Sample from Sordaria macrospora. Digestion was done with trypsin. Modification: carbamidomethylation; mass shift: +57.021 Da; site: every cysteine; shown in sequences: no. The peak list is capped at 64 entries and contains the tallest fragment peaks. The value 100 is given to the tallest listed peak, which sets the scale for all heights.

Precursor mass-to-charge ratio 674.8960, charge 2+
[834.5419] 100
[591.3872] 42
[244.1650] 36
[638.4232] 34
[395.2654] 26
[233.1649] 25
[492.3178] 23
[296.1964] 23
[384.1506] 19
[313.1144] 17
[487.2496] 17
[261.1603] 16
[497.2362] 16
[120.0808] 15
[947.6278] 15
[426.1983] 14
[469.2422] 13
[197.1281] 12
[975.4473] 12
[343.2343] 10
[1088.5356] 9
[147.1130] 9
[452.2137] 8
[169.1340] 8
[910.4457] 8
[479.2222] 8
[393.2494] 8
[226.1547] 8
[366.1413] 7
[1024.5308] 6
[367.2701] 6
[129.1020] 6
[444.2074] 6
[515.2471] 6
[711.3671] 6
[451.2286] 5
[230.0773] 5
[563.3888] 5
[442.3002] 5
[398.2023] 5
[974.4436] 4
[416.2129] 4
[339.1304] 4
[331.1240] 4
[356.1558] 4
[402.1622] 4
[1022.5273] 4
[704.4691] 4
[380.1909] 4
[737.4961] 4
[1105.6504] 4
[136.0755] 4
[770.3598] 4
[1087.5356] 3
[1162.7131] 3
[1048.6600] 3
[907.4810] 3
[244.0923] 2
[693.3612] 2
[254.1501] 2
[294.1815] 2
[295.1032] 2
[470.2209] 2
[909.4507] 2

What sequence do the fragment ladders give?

Precursor at m/z 674.8960 and 2+, hence neutral mass 1347.777 Da.

y ladder as read from the C-terminus, with water plus a proton (19.018) as the base:
y1 147.1130: +128.0952 = K
y2 244.1650: +97.0520 = P
y3 343.2343: +99.0693 = V
y4 442.3002: +99.0659 = V
y6 638.4232: +196.1230 = tentatively P + V, order unknown
y7 737.4961: +99.0729 = V
y8 834.5419: +97.0458 = P
y9 947.6278: +113.0859 = L/I
y10 1048.6600: +101.0322 = T
y? 1162.7131: +114.0531 = perhaps N, or G + G
Between the last y ion and the whole peptide (MH+): 186.07 = tentatively W, or A + D, or E + G, order unknown

In the b series, reading runs from the N-terminus and begins at a proton (1.007):
b? 244.0923: +243.0850 = tentatively D + Q, or E + N, or G + W, order unknown
b? 402.1622: +158.0699 = tentatively A + S, or G + T, order unknown
b? 515.2471: +113.0849 = L/I
b? 711.3671: +196.1200 = tentatively P + V, order unknown
b? 907.4810: +196.1139 = tentatively P + V, order unknown

Given the precursor mass, the b ion at 244.0923 and the y ion at 1162.7131 break bonds that are 57.01 apart: G
Given the precursor mass, the b ion at 244.0923 and the y ion at 1048.6600 break bonds that are 57.04 apart: G

Combined: <gap 186.07>GGTLPV<gap 196.1139>VVPK. These steps give only the mass of each gap. L is written for L/I.

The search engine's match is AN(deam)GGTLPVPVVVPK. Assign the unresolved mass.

AN(deam) accounts for the 186.07 gap (calc. 186.064).
PV accounts for the 196.1139 gap (calc. 196.121).
Its calculated mass is 1347.776 Da, and the precursor gives 1347.777.

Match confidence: 99%
Identified fragments: 129.10 = y1-18, 147.11 = y1, 226.15 = y2-18, 230.08 = internal N(deam)GG, 244.09 = b3, 244.17 = y2, 294.18 = internal PVP, 296.20 = internal VPV, 331.12 = internal N(deam)GGT, 343.23 = y3, 384.15 = b5-18, 393.25 = internal PVPV, 395.27 = internal VPVV, 402.16 = b5, 442.30 = y4, 487.25 = a6, 492.32 = internal PVPVV, 497.24 = b6-18, 515.25 = b6, 591.39 = internal PVPVVV, 638.42 = y6, 693.36 = b8-18, 711.37 = b8, 737.50 = y7, 834.54 = y8, 907.48 = b10, 947.63 = y9, 1048.66 = y10, 1162.71 = y12